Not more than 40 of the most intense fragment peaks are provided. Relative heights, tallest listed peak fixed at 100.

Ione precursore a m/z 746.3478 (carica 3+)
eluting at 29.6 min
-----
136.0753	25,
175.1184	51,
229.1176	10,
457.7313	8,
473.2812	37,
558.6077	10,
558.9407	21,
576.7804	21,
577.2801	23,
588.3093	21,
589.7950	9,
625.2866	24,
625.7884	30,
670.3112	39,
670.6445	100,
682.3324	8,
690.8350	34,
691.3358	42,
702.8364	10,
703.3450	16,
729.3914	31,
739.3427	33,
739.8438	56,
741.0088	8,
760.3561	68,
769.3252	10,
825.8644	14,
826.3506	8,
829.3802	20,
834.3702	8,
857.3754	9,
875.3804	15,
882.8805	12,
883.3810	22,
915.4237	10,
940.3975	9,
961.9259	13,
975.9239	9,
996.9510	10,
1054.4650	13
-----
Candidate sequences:
* ITMC(cam)TQQAP(ox)GQKEC(cam)DNALR | 0.30
* ITM(ox)C(cam)TQQAPGQKEC(cam)DNALR | 0.10
* none of these | 0.60
Observed mass: 2236.022 Da
Fragment matches, assuming the first:
175.1184	y1
473.2812	y4
883.3810	b15^2 M+1
588.3093	y5
882.8805	b15^2

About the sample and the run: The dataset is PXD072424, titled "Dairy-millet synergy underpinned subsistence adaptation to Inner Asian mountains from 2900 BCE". The sample was taken from Homo sapiens. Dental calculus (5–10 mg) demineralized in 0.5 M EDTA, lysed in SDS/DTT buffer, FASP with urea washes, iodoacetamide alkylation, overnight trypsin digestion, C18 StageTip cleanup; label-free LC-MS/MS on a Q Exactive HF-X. Proteolytic enzyme: trypsin.